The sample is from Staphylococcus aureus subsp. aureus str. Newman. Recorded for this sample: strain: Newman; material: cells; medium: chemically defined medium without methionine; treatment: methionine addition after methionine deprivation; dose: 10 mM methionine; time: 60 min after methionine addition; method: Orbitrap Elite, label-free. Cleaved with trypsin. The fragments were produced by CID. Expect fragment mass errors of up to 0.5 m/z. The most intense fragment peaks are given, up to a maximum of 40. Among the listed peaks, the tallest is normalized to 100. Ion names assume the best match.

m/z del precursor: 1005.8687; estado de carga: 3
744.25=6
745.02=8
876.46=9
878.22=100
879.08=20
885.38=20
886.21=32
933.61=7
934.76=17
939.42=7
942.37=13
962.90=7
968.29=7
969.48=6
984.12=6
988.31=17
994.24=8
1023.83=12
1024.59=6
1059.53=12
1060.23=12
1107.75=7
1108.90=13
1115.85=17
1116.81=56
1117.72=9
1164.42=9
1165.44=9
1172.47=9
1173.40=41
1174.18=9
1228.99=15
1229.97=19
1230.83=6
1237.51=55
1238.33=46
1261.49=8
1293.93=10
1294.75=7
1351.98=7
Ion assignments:
* 1293.93 = y11
* 886.21 = y16++
* 1059.53 = y19++
* 1116.81 = y20++
* 1173.40 = y21++
* 1237.51 = y22++
* 939.42 = y25+++
* 968.29 = y26+++
* 1172.47 = b21++
* 1107.75 = y20-H2O++
* 1294.75 = y11 isotope
Call: LSNNIEINAYIP[+15.9949]GIGHNLQEHSVVLVR, probability 0.30